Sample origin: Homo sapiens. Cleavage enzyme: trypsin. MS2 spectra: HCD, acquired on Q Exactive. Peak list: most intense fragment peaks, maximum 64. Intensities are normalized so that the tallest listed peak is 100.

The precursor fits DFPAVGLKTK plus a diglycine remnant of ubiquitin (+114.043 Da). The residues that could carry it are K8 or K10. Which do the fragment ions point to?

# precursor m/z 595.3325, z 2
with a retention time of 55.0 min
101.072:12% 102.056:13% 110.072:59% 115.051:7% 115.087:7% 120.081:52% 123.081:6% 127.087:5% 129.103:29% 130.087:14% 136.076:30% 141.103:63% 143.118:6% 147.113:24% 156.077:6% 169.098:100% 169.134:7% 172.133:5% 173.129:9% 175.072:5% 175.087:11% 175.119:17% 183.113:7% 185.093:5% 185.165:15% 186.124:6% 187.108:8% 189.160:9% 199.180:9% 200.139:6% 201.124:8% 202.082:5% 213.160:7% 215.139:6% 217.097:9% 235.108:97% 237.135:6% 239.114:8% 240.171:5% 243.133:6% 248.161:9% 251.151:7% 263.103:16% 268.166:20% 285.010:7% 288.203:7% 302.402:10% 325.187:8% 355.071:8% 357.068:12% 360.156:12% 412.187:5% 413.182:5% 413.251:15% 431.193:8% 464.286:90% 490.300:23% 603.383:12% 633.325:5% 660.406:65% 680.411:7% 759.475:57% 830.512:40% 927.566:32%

The modification resides on K8; written in full, DFPAVGLK(+114.04)TK. K8 accounts for y1 at 147.113 and y2 at 248.161, which K10 cannot do.

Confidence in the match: 99%
Peak annotations: 147.113 (y1), 248.161 (y2), 490.300 (y3), 603.383 (y4), 660.406 (y5), 759.475 (y6), 830.512 (y7), 927.566 (y8), 464.286 (y8^2), 263.103 (b2), 360.156 (b3), 431.193 (b4), 129.103 (y1-H2O), 130.087 (y1-NH3), 413.182 (b4-H2O), 235.108 (a2), 141.103 (int PA-CO), 169.098 (int PA), 268.166 (int PAV), 325.187 (int PAVG), 413.251 (int GLK(+114.04)), 680.411 (int PAVGLK(+114.04)), 120.081 (imm(F))